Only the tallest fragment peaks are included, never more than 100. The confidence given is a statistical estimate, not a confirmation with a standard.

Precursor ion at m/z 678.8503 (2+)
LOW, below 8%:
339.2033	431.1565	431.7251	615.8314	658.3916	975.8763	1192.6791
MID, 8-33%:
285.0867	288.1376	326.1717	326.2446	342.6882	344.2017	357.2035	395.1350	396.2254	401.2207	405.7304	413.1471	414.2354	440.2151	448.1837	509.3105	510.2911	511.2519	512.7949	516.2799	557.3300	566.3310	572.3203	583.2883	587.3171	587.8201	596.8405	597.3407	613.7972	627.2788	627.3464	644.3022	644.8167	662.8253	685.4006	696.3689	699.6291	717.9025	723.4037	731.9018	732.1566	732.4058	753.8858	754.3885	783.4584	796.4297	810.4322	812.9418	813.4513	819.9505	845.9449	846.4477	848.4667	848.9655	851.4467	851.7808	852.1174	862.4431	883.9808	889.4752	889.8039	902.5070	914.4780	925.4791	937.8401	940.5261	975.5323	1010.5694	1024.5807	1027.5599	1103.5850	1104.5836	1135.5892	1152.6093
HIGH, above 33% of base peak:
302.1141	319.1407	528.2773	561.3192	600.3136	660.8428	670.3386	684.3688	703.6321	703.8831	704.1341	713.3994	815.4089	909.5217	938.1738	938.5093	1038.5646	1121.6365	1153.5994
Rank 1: IPLGQGFPVENW, probability 99%
Share of listed intensity explained: 29% | Backbone bonds with an ion: 6 of 11 | Protein: NADP-dependent oxidoreductase domain-containing protein (CHLRE_06g294450v5, A0A2K3DQI7) | Location: 362-373 | Organism: Chlamydomonas reinhardtii
Marked peaks: y2 (319.14) | y3 (448.18) | y5 (644.30) | b5 (509.31) | b6 (566.33) | b7 (713.40) | b9 (909.52) | b10 (1038.56) | b11 (1152.61) | y2-NH3 (302.11) | y3-NH3 (431.16) | y5-NH3 (627.28) | b7-NH3 (696.37) | b11-NH3 (1135.59) | a7 (685.40) | a10 (1010.57) | precursor-NH3++ (670.34) | internal PVE (326.17) | internal PLGQ (396.23) | internal GFPV (401.22) | internal PVEN (440.22) | internal PLGQGF (600.31)
Probable co-eluting peptide: GPLAALSAHLSNPFGNNILK (3+), giving b4 (339.20) | y6 (658.39) | y8 (902.51) | y10 (1103.59)

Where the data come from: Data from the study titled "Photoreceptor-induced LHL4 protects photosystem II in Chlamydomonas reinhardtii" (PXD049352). The sample originates from Chlamydomonas reinhardtii. The proteins underwent trypsin digestion. Spectra from Orbitrap Exploris 480.